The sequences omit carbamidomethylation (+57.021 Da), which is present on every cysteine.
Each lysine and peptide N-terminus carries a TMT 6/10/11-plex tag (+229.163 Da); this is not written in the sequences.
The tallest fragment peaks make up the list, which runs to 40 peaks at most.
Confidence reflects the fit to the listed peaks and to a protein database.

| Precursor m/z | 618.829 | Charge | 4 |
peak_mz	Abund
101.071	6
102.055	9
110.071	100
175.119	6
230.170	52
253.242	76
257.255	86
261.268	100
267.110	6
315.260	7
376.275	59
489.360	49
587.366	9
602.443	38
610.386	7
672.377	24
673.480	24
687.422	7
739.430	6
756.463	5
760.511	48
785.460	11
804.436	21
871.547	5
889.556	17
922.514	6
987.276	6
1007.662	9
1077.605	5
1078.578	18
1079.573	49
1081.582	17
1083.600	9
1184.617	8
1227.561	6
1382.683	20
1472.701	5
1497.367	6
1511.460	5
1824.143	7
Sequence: LRQEAENNM[Oxidation]DHESALIK
Assignment confidence: near certain, 99%
Mods: oxidation on M9 | Chemical formula: C98[13C]8H176N28[15N]2O35S | Calculated mass: 2471.2844 Da | Matched intensity: 48% | Backbone bonds with an ion: 7 of 16 | Protein's organism: Mytilus galloprovincialis | Measured neutral mass: 2471.287 Da | Order not fixed by the main ion series: L1-N8, M9-H11
Fragment annotation: y1 +K = 376.275, y2 +I = 489.360, y3 +L = 602.443, y4 +A = 673.480, y5 +S = 760.511, y6 +E = 889.556, b8 = 1184.617, y6-H2O = 871.547, b3-NH3 = 610.386, b4-NH3 = 739.430, b10-CH4SO = 1382.683, a1 = 315.260, Q immonium = 101.071, E immonium = 102.055, H immonium = 110.071, whole tag = 230.170

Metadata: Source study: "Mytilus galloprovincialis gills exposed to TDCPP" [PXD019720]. The biological material was derived from Mytilus galloprovincialis. The sample: run type: fraction series; material: gills; mixed conditions: control, solvent control (acetone) and TDCPP 10 µg/L at 7 and 28 days; extract: high pH reversed-phase peptide fraction; fraction: fraction 5. The proteins had been digested by trypsin. Acquired on LTQ Orbitrap Elite.